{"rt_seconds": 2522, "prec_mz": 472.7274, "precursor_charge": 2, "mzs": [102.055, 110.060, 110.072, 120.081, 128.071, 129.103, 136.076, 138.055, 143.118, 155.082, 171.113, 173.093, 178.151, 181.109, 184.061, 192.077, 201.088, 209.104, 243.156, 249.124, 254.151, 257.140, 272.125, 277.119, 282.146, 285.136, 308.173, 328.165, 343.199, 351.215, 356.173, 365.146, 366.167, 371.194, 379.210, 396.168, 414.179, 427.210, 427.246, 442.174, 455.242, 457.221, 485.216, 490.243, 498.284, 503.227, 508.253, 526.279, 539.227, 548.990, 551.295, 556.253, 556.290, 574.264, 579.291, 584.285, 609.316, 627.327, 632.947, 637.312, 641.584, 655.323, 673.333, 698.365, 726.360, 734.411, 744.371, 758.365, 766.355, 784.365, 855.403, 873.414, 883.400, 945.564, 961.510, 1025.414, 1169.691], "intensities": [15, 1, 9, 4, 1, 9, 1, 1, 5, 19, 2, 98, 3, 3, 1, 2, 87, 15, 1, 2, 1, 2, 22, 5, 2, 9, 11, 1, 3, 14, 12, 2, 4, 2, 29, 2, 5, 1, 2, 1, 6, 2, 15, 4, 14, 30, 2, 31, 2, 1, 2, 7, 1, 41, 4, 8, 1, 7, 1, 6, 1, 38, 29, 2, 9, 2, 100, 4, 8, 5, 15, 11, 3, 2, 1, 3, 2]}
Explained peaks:
744.371: y7+
173.093: a2+
201.088: b2+
574.264: y5+
655.323: y6-H2O+
503.227: y4+
673.333: y6+
379.210: int. AVAH
272.125: b3+
485.216: y4-H2O+
855.403: b8+
209.104: int. AH
102.055: imm E
356.173: int. AHF
308.173: int. VAH
873.414: y8+
285.136: int. HF
726.360: b7+
110.072: imm H
556.253: y5-H2O+
455.242: int. VAHF
277.119: int. FE
414.179: int. HFE
143.118: int. AV-CO
120.081: imm F
366.167: y3+
579.291: b6+
181.109: int. AH-CO
343.199: a4+
257.140: int. HF-CO
396.168: int. HFE-H2O
551.295: a6+
249.124: int. FE-CO
698.365: a7+
171.113: int. AV
371.194: b4+
328.165: y6-H2O++
Call: AEAVAHFEA
Certainty: 99%
Molecular formula: C42H61N11O14
Intensity explained: 79%
Precursor neutral mass: 943.440 Da
Order not fixed by the main ion series: none

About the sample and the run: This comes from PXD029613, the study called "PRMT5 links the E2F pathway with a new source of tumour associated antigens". Organism(s): Homo sapiens. The sample: strain: HCT116; material: colon cancer cells. Digestion: none; peptides measured without protease treatment. Data acquired on Orbitrap Fusion Lumos.